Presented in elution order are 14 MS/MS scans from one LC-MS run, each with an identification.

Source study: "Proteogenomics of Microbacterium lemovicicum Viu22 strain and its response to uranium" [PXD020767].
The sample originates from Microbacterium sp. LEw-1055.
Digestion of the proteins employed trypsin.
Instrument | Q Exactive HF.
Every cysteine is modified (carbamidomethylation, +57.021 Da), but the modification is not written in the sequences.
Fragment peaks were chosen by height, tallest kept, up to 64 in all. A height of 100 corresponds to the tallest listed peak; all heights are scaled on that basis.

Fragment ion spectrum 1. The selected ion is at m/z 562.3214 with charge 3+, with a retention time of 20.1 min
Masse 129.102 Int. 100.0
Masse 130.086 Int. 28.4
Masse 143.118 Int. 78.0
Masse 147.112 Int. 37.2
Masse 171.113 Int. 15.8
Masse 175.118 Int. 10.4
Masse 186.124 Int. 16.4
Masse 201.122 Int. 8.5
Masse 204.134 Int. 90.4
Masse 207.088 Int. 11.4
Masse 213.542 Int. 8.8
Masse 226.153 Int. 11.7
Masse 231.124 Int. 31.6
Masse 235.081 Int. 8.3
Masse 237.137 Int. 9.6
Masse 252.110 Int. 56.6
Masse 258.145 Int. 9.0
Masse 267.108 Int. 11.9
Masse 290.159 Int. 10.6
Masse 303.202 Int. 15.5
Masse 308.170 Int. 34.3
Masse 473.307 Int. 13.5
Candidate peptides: {"AVHNPKHEVTVGLVGK": "90%"}
Ions assigned: 129.102 [y1-H2O], 130.086 [y1-NH3], 143.118 [a2], 147.112 [y1], 171.113 [b2], 186.124 [y2-H2O], 201.122 [VT internal], 204.134 [y2], 226.153 [PK internal], 252.110 [HN internal], 258.145 [TVG internal], 267.108 [HE internal], 290.159 [b3-H2O], 303.202 [y3], 308.170 [b3], 473.307 [y5]

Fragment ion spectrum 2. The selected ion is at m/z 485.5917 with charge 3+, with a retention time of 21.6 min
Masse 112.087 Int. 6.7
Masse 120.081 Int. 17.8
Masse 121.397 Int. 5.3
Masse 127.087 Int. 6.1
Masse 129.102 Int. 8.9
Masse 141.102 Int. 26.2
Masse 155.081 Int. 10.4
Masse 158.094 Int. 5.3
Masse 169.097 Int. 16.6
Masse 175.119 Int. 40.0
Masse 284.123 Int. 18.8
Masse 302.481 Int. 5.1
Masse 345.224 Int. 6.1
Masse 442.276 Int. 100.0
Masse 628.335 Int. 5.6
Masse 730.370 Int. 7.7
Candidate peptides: {"KTIDSGAGPADPAVR": "90%"}
Ions assigned: 112.087 [Imm-R-NH3], 127.087 [GP-CO internal], 141.102 [PA-CO internal], 155.081 [GP internal], 158.094 [y1-NH3], 169.097 [PA internal], 175.119 [y1], 284.123 [PAD internal], 345.224 [y3], 442.276 [y4], 628.335 [y6], 730.370 [b8]

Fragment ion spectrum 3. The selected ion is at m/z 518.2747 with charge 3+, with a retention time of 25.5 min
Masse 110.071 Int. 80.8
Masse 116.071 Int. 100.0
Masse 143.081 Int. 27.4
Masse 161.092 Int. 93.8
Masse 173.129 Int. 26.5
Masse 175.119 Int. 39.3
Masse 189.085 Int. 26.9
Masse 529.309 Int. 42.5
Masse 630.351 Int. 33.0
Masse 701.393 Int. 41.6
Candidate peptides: {"TSLSPTGAHATPSAVR": "90%"}
Ions assigned: 110.071 [Imm-H], 161.092 [a2], 175.119 [y1], 189.085 [b2], 529.309 [y5], 630.351 [y6], 701.393 [y7]

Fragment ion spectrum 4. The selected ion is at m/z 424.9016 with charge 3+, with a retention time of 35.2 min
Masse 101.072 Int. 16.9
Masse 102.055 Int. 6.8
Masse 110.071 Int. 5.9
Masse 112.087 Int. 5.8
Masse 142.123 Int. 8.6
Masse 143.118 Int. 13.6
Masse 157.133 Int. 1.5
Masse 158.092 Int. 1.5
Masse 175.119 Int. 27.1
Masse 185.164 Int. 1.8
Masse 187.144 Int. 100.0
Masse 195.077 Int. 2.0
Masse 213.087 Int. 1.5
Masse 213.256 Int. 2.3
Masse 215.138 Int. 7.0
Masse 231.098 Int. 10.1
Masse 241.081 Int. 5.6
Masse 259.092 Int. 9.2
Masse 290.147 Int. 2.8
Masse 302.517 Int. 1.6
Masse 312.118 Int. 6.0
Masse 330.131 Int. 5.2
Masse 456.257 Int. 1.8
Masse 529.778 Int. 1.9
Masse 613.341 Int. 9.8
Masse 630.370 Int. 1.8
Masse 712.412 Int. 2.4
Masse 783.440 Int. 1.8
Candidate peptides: {"TIEEAVAIRDR": "90%"}
Ions assigned: 102.055 [Imm-E], 112.087 [Imm-R-NH3], 158.092 [y1-NH3], 175.119 [y1], 187.144 [a2], 215.138 [b2], 231.098 [EE-CO internal], 241.081 [EE-H2O internal], 259.092 [EE internal], 290.147 [y2], 312.118 [EEA-H2O internal], 330.131 [EEA internal], 456.257 [y8-H2O 2+], 529.778 [y9 2+], 613.341 [y5-NH3], 630.370 [y5], 712.412 [y6-NH3], 783.440 [y7-NH3]

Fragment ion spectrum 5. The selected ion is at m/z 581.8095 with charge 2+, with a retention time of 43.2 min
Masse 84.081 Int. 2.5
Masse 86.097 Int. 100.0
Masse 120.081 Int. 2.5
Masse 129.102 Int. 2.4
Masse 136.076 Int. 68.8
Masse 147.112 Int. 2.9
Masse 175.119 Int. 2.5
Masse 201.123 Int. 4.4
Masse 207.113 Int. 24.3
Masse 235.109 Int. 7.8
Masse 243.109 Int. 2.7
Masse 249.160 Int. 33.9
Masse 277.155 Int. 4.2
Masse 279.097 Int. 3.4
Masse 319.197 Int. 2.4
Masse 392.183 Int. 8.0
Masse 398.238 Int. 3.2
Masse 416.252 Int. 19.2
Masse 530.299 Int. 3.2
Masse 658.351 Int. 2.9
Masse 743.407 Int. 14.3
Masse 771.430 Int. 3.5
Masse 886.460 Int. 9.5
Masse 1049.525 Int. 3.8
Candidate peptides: {"IYDLQNPTAK": "99%"}
Ions assigned: 84.081 [Imm-K-NH3], 86.097 [Imm-L/I], 129.102 [y1-H2O], 136.076 [Imm-Y], 147.112 [y1], 201.123 [y2-NH3], 243.109 [QN internal], 249.160 [a2], 277.155 [b2], 279.097 [YD internal], 319.197 [y3], 392.183 [b3], 398.238 [y4-H2O], 416.252 [y4], 530.299 [y5], 658.351 [y6], 771.430 [y7], 886.460 [y8], 1049.525 [y9]

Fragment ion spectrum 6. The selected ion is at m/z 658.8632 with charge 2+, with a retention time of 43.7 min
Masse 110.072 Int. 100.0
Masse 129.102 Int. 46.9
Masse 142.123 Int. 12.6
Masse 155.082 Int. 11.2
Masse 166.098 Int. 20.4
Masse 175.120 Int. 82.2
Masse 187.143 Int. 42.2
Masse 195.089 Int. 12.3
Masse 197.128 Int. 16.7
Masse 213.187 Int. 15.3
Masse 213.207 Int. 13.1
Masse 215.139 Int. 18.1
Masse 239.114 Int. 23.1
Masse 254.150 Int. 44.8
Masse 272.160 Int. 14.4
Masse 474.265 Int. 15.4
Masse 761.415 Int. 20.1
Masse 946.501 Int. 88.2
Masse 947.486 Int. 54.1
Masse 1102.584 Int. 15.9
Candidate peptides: {"LTGVGQSTVAIDR": "99%"}
Ions assigned: 175.120 [y1], 187.143 [a2], 197.128 [b2-H2O], 215.139 [b2], 254.150 [b3-H2O], 272.160 [b3], 474.265 [y4], 761.415 [y7], 946.501 [y9], 1102.584 [y11]

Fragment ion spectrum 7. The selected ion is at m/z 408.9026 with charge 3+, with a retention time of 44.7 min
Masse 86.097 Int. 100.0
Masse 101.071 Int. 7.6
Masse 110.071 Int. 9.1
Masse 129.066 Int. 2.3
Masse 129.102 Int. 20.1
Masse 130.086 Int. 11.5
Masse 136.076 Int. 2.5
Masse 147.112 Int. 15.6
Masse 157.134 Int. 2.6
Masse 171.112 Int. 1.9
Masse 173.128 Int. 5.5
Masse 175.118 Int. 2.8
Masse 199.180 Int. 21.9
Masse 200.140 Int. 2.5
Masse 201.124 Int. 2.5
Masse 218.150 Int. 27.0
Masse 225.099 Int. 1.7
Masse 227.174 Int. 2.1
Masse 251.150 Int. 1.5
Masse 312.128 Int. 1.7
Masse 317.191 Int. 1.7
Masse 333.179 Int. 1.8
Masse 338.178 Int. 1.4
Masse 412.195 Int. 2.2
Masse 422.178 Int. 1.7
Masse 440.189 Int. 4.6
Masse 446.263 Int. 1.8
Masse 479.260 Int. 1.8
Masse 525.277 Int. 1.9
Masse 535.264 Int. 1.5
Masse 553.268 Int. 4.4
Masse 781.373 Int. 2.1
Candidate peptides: {"LLGASSHILDAK": "90%"}
Ions assigned: 86.097 [Imm-L/I], 101.071 [GA-CO internal], 110.071 [Imm-H], 129.066 [GA internal], 129.102 [y1-H2O], 130.086 [y1-NH3], 147.112 [y1], 171.112 [LG internal], 199.180 [a2], 200.140 [y2-H2O], 201.124 [y2-NH3], 218.150 [y2], 225.099 [SH internal], 227.174 [b2], 251.150 [HI internal], 312.128 [SSH internal], 333.179 [y3], 446.263 [y4], 479.260 [HILD internal]

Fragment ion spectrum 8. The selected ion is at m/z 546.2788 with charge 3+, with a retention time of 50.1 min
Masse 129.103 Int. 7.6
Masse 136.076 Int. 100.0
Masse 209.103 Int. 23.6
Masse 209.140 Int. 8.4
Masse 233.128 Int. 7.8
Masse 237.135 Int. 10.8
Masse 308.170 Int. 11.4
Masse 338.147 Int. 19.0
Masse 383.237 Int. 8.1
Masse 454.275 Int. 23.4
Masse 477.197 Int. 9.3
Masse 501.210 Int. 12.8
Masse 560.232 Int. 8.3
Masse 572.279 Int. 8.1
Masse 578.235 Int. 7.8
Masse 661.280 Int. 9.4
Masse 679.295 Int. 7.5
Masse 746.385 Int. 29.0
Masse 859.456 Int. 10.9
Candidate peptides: {"TPYSETVIYEAHVK": "90%"}
Ions assigned: 129.103 [y1-H2O], 136.076 [Imm-Y], 209.103 [AH internal], 209.140 [HV-CO internal], 237.135 [HV internal], 308.170 [AHV internal], 383.237 [y3], 454.275 [y4], 477.197 [PYSE internal], 560.232 [b5-H2O], 578.235 [b5], 661.280 [b6-H2O], 679.295 [b6], 746.385 [y6], 859.456 [y7]

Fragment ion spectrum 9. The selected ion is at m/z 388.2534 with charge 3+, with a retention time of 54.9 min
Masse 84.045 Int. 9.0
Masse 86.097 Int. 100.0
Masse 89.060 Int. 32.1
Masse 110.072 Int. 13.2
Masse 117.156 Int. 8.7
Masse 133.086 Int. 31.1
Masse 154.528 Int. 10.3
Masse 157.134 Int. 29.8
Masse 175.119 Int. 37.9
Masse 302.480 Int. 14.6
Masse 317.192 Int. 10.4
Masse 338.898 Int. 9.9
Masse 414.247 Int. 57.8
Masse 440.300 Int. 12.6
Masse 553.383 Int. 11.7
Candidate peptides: {"VALRLPVPAAR": "99%"}
Ions assigned: 86.097 [Imm-L/I], 175.119 [y1], 317.192 [y3], 414.247 [y4], 440.300 [b4], 553.383 [b5]

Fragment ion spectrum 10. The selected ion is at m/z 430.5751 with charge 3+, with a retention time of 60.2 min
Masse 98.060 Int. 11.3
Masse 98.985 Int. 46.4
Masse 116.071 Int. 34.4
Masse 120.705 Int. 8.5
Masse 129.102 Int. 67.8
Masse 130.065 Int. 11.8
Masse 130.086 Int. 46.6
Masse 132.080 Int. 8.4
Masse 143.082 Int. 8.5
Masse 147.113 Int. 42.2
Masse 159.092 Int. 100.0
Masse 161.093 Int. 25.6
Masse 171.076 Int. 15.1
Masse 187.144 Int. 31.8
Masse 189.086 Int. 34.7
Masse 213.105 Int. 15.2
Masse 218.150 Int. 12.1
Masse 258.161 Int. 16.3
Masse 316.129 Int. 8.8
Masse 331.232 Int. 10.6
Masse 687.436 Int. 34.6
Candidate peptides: {"TSEWVLKDLAK": "99%"}
Ions assigned: 129.102 [y1-H2O], 130.086 [y1-NH3], 147.113 [y1], 159.092 [Imm-W], 161.093 [a2], 171.076 [b2-H2O], 189.086 [b2], 218.150 [y2], 316.129 [EW internal], 331.232 [y3], 687.436 [y6]

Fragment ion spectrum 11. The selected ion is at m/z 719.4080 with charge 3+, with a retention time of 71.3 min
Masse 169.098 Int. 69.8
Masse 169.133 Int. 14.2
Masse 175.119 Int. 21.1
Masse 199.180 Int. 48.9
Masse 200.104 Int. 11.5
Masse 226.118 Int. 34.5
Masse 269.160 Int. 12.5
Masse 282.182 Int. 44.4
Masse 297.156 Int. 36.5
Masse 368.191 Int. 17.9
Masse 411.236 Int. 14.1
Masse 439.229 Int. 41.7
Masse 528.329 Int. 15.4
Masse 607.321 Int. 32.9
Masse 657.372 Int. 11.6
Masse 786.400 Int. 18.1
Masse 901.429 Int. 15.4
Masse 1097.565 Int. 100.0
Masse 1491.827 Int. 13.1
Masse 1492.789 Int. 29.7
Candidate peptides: {"LLPAGAAAPALLPVDEEPQRK": "90%"}
Ions assigned: 199.180 [a2], 200.104 [AGA internal], 226.118 [PAG internal], 282.182 [LPA internal], 297.156 [PAGA internal], 439.229 [PAGAAA internal], 528.329 [y4], 657.372 [y5], 1097.565 [y9], 1491.827 [y13]

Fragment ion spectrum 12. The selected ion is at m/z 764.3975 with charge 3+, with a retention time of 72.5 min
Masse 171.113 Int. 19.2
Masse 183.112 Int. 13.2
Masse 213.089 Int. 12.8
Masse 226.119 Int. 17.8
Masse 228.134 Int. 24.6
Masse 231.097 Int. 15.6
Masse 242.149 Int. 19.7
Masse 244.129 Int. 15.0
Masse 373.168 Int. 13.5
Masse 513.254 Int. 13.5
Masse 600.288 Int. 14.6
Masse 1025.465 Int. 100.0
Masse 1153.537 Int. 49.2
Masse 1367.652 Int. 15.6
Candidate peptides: {"AATEVVQLLGGVGAPEAQSHSNR": "90%"}
Ions assigned: 171.113 [LG internal], 213.089 [TE-H2O internal], 226.119 [b3-H2O], 228.134 [VQ internal], 231.097 [TE internal], 242.149 [QL internal], 244.129 [b3], 373.168 [b4], 513.254 [y4], 600.288 [y5], 1025.465 [y9], 1153.537 [y11]

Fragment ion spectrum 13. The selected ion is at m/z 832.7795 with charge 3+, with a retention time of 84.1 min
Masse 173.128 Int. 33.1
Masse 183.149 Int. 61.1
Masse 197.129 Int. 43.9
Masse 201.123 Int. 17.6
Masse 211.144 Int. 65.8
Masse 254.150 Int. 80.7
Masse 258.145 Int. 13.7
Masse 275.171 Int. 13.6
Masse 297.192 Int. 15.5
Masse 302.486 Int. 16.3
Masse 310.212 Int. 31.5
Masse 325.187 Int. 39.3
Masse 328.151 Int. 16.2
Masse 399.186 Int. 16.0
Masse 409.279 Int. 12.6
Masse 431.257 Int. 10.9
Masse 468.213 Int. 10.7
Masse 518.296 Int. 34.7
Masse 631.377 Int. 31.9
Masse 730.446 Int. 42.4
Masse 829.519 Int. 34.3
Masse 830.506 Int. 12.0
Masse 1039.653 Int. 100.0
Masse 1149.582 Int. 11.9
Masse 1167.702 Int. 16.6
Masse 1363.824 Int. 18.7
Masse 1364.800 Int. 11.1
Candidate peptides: {"VTSDSSPTEASAPVGAPLVVISGVQK": "90%"}
Ions assigned: 173.128 [a2], 183.149 [PL-CO internal], 197.129 [PV internal], 201.123 [b2], 211.144 [PL internal], 254.150 [PVG internal], 258.145 [y2-NH3], 275.171 [y2], 310.212 [PLV internal], 325.187 [APVG internal], 328.151 [PTE internal], 399.186 [PTEA internal], 409.279 [PLVV internal], 431.257 [y4], 518.296 [y5], 631.377 [y6], 730.446 [y7], 829.519 [y8], 1039.653 [y10], 1167.702 [y12], 1363.824 [y14]

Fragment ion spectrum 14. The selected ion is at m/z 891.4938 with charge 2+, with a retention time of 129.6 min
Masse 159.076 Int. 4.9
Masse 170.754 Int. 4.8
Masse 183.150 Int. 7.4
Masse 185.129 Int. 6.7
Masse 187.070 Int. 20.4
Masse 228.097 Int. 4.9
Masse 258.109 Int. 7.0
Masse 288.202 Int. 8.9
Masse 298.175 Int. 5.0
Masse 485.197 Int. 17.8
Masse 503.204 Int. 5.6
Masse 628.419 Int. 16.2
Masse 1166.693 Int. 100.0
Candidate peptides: {"DAATSGIPAALADLGALVR": "90%"}
Ions assigned: 159.076 [a2], 185.129 [AL internal], 187.070 [b2], 258.109 [b3], 485.197 [b6-H2O], 503.204 [b6], 628.419 [y6], 1166.693 [y12]